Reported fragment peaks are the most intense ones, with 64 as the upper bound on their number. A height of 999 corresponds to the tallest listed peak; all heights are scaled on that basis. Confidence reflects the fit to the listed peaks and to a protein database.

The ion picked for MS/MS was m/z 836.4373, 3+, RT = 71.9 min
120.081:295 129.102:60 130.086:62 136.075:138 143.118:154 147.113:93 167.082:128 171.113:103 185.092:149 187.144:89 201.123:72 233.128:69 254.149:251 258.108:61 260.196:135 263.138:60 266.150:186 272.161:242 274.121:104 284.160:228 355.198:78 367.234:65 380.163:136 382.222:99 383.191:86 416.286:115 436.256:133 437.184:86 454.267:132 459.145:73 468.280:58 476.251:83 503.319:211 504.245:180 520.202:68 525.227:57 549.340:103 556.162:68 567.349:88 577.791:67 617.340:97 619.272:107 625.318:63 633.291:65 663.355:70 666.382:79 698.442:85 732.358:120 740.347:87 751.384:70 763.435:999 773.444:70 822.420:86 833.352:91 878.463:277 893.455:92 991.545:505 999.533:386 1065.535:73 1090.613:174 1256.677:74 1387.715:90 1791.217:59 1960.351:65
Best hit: AVTLSILNDNDNFVLDPYSGVIK
Certainty: 99%
PTMs: none
Calculated mass: 2506.2955 Da
Intensity explained: 55%
Bonds covered: 12 of 22
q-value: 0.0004
Observed mass: 2506.290 Da
Stretches of unproven order: A1-V2, L4-L7, N8-F13, G20-V21
Fragment annotation:
  120.08 imm. F
  129.10 y1-H2O
  130.09 y1-NH3
  136.08 imm. Y
  143.12 a2
  147.11 y1
  171.11 b2
  201.12 int. VT
  254.15 b3-H2O
  260.20 y2
  272.16 b3
  367.23 b4-H2O
  382.22 y7^2+
  416.29 y4
  454.27 b5-H2O
  459.15 int. NDND
  503.32 y5
  504.25 int. PYSGV
  567.35 b6-H2O
  666.38 y6
  698.44 b7
  763.44 y7
  878.46 y8
  991.55 y9
  1090.61 y10

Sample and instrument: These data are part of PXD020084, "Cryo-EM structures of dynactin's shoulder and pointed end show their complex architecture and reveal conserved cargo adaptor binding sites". Organism of origin: Homo sapiens. Digestion of the proteins employed trypsin. For these measurements the instrument was Orbitrap Fusion Lumos.